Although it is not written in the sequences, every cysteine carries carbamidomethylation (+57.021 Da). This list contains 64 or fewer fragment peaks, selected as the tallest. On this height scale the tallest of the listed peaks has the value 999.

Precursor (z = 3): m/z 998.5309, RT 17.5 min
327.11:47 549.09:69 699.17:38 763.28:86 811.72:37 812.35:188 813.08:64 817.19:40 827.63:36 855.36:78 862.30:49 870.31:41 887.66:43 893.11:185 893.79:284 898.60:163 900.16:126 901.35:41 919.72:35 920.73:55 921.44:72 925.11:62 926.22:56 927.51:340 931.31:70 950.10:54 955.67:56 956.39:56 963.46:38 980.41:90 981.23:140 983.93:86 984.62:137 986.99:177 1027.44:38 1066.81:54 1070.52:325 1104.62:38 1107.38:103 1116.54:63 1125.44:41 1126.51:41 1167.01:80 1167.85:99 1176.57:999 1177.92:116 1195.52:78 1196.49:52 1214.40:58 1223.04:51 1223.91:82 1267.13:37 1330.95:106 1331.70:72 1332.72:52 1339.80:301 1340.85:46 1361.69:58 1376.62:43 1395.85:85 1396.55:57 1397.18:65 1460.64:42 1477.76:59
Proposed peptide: SQTPTKPDTAPAPLKVEQNKVTLSEEGK [0.99]
Theoretical neutral mass: 2992.5717 Da
Backbone bonds with an ion: 13 of 27
Precursor neutral mass: 2992.571 Da
Peak assignments: 549.09 -> y5 | 763.28 -> y7 | 817.19 -> b16(2+) | 855.36 -> b8 | 862.30 -> y8 | 893.11 -> y25(3+) | 900.16 -> y16(2+) | 956.39 -> b9 | 983.93 -> y18(2+) | 1027.44 -> b10 | 1066.81 -> b20(2+) | 1070.52 -> y20(2+) | 1104.62 -> y10 | 1107.38 -> b11-NH3 or b21-H2O(2+) | 1167.01 -> b22(2+) or y22-H2O(2+) | 1176.57 -> y22(2+) | 1195.52 -> b12 | 1196.49 -> b12 M+1 | 1223.04 -> b23(2+) | 1330.95 -> b25(2+) or y25-NH3(2+) | 1361.69 -> y12 | 1395.85 -> b26(2+) | 1460.64 -> y13

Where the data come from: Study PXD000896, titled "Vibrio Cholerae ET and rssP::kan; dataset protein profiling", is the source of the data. Sample: Vibrio cholerae. The sample: strain: N16961 (El Tor O1); material: culture supernatant; genotype: wild type; medium: LB broth; fraction: gel segment 10. Proteins were cut into peptides with trypsin. The spectra were recorded on LTQ Orbitrap Velos. Low-resolution MS/MS; allow 0.5 m/z on fragment masses.